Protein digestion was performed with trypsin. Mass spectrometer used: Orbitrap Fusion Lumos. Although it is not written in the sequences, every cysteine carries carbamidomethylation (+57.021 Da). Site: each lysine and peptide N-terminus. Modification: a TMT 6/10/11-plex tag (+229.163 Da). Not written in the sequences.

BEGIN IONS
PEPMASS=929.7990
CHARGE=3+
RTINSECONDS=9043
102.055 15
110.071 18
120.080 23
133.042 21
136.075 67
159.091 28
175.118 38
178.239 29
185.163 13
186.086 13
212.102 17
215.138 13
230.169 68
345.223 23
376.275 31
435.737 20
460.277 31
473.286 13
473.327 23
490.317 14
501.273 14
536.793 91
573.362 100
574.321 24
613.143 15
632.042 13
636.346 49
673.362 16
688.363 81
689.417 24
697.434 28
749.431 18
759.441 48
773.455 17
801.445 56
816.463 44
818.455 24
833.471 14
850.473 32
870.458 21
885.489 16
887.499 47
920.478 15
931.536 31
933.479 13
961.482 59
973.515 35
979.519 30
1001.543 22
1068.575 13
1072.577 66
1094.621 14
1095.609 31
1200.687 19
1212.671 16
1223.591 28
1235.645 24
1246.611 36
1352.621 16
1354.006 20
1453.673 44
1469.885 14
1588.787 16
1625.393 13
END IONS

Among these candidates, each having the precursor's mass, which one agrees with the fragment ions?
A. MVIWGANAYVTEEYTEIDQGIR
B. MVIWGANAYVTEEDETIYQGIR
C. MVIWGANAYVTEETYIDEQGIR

Choose B, MVIWGANAYVTEEDETIYQGIR. b and y ions with a match: 14 for A, 18 for B and 14 for C.

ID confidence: 0.99
Matched peaks: y1 at 175.118, y3 at 345.223, y4 at 473.286, y5 at 636.346, y6 at 749.431, y7 at 850.473, y8 at 979.519, y10 at 1223.591, y11 at 1352.621, y12 at 1453.673, b2 at 460.277, b3 at 573.362, b4 at 759.441, b5 at 816.463, b6 at 887.499, b7 at 1001.543, b8 at 1072.577, b9 at 1235.645, int AN at 186.086, int TI at 215.138, immonium E at 102.055, immonium Y at 136.075, immonium W at 159.091, whole tag at 230.169